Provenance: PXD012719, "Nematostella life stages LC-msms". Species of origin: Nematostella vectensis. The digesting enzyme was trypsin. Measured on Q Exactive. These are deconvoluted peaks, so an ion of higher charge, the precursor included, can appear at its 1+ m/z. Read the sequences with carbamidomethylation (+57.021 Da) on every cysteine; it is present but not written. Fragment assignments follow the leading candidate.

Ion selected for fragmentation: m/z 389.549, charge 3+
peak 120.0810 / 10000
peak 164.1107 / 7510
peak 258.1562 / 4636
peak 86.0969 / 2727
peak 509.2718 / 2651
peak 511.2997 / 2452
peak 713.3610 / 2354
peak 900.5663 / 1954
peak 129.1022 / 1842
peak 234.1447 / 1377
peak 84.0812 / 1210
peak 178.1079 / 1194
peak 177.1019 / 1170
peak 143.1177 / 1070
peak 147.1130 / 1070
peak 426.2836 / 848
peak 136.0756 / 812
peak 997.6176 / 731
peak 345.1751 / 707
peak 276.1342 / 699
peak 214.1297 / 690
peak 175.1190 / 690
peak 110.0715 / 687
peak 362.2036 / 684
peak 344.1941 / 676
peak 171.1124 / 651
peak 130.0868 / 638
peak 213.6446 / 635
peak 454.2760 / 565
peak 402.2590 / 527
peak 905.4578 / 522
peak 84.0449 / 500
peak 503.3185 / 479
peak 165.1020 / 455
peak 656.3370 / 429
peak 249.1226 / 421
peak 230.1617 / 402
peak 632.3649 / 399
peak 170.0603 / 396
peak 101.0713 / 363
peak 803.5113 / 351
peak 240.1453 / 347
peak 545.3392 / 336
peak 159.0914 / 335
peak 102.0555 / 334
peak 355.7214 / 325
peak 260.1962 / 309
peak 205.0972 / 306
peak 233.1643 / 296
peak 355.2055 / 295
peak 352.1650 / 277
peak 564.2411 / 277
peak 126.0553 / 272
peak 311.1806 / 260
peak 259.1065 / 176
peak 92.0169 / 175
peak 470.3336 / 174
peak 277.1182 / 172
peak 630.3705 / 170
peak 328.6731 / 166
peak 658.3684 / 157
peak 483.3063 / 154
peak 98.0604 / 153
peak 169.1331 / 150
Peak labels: 147.1130 -> y1; 234.1447 -> y2; 362.2036 -> y3; 509.2718 -> y4; 656.3370 -> y5; 328.6731 -> y5++; 713.3610 -> y6; 258.1562 -> b2; 355.2055 -> b3; 178.1079 -> b3++; 454.2760 -> b4; 511.2997 -> b5; 658.3684 -> b6; 129.1022 -> y1-H2O; 130.0868 -> y1-NH3; 344.1941 -> y3-H2O; 345.1751 -> y3-NH3; 240.1453 -> b2-H2O; 230.1617 -> a2; 426.2836 -> a4; 483.3063 -> a5; 630.3705 -> a6; 177.1019 -> int GF-CO; 205.0972 -> int GF; 276.1342 -> int FQ; 352.1650 -> int GFF; 84.0449 -> imm. Q-NH3; 84.0812 -> imm. K-NH3; 101.0713 -> imm. Q; 120.0810 -> imm. F
Leading candidate: RTPVGFFQSK
Conf.: confident
Modified residues: none
Molecular formula: C54H83N15O14
Calculated mass: 1165.6244 Da
Explained intensity: 60%
From protein: Vitellogenin (NEMVEDRAFT_v1g205229, A7S177)
Position in protein: 1285-1294
Measured neutral mass: 1165.625 Da
Cleavage: one end was not made by the enzyme
Order not fixed by the main ion series: R1-T2